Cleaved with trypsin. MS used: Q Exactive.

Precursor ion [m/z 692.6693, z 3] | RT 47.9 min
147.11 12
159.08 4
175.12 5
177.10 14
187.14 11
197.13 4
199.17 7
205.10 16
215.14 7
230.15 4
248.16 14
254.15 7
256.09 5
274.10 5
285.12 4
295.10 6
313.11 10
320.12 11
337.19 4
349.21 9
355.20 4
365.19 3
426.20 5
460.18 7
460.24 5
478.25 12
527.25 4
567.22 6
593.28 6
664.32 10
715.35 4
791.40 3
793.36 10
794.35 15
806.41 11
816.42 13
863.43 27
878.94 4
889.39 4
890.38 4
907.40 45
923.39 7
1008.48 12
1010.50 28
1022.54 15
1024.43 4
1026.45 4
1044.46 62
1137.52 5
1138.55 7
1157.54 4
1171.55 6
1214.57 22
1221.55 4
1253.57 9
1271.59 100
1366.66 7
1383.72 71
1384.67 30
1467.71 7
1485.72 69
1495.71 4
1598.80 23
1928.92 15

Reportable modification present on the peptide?
Negative.

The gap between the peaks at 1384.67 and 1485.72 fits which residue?
The difference is 101.05, which corresponds to threonine (T), residue mass 101.05.

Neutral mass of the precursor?
Result 2074.986 Da; calc: (m/z − 1.00728) × 3.

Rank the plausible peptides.
FGDGTLTLGGLHNEADETTK, probability 0.99

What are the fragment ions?
147.11 = y1, 248.16 = y2, 349.21 = y3, 478.25 = y4, 593.28 = y5, 664.32 = y6, 793.36 = y7, 907.40 = y8, 1044.46 = y9, 1157.54 = y10, 1214.57 = y11, 1271.59 = y12, 1384.67 = y13, 1485.72 = y14, 1598.80 = y15, 878.94 = y17^2, 1928.92 = y19, 205.10 = b2, 320.12 = b3, 230.15 = y2-H2O, 460.24 = y4-H2O, 889.39 = y8-H2O, 890.38 = y8-NH3, 1026.45 = y9-H2O, 1253.57 = y12-H2O, 1366.66 = y13-H2O, 1467.71 = y14-H2O, 460.18 = b5-H2O, 177.10 = a2, 159.08 = GT internal, 187.14 = TL-CO internal, 197.13 = TL-H2O internal, 215.14 = TL internal, 256.09 = DGT-H2O internal, 274.10 = DGT internal, 365.19 = LHN internal

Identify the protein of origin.
Ketopantoate reductase family protein (FUT82_00335, A0AAF1DBB1, Treponema phagedenis), residues 144 to 163 (other genes whose proteins hold it: 1).

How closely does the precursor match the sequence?
Expected m/z 692.6675; deviation +2.6 ppm.

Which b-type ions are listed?
b2 and b3.

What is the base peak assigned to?
Ion y12 is the peak at m/z 1271.59: the last 12 residues (GGLHNEADETTK), charge 1+.